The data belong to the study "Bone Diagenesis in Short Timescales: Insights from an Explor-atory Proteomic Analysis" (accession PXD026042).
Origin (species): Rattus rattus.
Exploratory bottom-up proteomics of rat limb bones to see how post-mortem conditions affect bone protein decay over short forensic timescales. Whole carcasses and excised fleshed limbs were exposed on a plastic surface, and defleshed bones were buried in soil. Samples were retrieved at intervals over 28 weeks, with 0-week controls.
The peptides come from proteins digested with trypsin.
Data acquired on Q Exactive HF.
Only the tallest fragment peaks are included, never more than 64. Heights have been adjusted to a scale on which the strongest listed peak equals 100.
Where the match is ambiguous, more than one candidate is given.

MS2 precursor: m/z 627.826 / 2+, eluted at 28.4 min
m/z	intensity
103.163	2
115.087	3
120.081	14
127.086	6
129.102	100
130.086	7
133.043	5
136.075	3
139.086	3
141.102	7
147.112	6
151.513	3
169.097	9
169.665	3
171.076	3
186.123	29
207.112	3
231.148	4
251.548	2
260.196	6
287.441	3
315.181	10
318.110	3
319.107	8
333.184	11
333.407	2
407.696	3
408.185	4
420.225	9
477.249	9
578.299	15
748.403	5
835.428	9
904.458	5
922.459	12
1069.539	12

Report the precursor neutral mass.
Neutral mass: 1253.637 Da; formula: (m/z − 1.00728) × 2.

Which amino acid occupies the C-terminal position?
Lysine, written K.

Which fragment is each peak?
y1+ 147.112
y2+ 260.196
y4+ 477.249
y5+ 578.299
y7+ 748.403
y9+ 922.459
y10+ 1069.539
b2+ 186.123
b4+ 420.225
b9+ 835.428
y1-H2O+ 129.102
y1-NH3+ 130.086
y9-H2O+ 904.458
b2-NH3+ 169.097
b3-H2O+ 315.181
int. TGC[Carbamidomethyl] 319.107
imm F 120.081
imm C(cam) 133.043

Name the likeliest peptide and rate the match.
GKFSSGITGC[Carbamidomethyl]LK
Posterior probability: 0.90

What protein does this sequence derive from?
Heparan sulfate proteoglycan 2 (Hspg2, F1LTJ5, Rattus norvegicus), residues 4363 to 4374 (other genes whose proteins hold it: 1).

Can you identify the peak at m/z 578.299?
You are looking at y5+ at m/z 578.299, which corresponds to the last 5 residues (TGCLK), charge 1+.

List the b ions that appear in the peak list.
b2, b4 and b9.